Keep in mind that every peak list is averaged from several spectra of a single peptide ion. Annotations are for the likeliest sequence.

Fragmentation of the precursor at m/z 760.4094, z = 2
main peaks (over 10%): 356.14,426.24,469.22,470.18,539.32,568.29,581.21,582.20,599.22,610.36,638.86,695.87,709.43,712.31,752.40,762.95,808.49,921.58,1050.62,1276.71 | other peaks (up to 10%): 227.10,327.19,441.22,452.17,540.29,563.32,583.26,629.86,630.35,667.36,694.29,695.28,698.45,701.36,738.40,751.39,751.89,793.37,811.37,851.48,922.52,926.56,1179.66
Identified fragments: y4 426.24; y5 539.32; y6 610.36; y7 709.43; y8 808.49; y9 921.58; y10 1050.62; y11 1179.66; y12 1276.71; y12^2 638.86; y13^2 695.87; b4 470.18; b5 599.22; b6 712.31; b7 811.37; y12-H2O^2 629.86; y12-NH3^2 630.35; b4-H2O 452.17; b5-H2O 581.21; b5-NH3 582.20; b6-H2O 694.29; b6-NH3 695.28; b7-H2O 793.37; precursor-H2O^2 751.39; precursor-NH3^2 751.89; int(PE) 227.10; int(PEE) 356.14; int(PEEL) 469.22; int(PEELV) 568.29; int(PEELVV) 667.36; precursor-NH3^2 iso1 752.40
Top candidate: ENPEELVVALAHAK
How sure: very strong, 99%
Alternative assignments: none
PTMs: none; Formula: C67H110N18O22; Calculated monoisotopic mass: 1518.8042 Da; Share of listed intensity explained: 89%; Cleavages seen: 10 of 13

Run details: Sample origin: Zea mays. Ion dissociation was performed by CID.